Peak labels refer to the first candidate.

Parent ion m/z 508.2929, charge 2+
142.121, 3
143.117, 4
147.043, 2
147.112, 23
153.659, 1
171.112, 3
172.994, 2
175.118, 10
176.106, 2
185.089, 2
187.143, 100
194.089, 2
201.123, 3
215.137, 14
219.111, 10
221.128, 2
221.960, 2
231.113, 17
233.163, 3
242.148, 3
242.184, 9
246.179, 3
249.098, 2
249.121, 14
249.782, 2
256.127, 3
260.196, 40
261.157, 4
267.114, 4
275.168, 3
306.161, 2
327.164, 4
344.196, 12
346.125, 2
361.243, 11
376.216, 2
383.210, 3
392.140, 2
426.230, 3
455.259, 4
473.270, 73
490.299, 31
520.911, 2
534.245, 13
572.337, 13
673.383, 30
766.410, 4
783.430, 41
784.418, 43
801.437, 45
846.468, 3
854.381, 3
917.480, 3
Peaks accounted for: a2 (187.143), y5 (473.270), y8 (801.437), y8-NH3 (784.418), y8-H2O (783.430), y7 (673.383), y1 (147.112), b2 (215.137), y6 (572.337), y5-H2O (455.259), internal-PTGA (327.164), y3 (275.168), internal-PTG (256.127), b4-H2O (426.230), internal-IQ (242.148), y2-NH3 (201.123), y4 (376.216)
Sequence: TIQTVPTGAK
Posterior probability: 99%
Chemical formula: C44H78N12O15
Monoisotopic mass: 1014.5710 Da
Intensity explained: 63%
Backbone bonds with an ion: 7 of 9
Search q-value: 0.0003
Protein match: BRCA2-interacting transcriptional repressor EMSY (EMSY, Q7Z589)
Protein positions: 611-620
Taxon: Homo sapiens

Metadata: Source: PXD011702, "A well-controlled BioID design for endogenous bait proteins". Sample source (organism): Homo sapiens. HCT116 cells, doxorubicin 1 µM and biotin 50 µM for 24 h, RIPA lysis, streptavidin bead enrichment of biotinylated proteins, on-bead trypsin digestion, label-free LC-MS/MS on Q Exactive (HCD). Experimental condition: strain: HCT116; material: cells; treatment: doxorubicin and biotin; dose: doxorubicin 1 µM; biotin 50 µM; time: 24 h; medium: McCoy's 5A with dialyzed FBS; extract: streptavidin enrichment of biotinylated proteins. Proteins were digested with trypsin. The instrument in this experiment was Q Exactive. These are deconvoluted peaks, so an ion of higher charge, the precursor included, can appear at its 1+ m/z.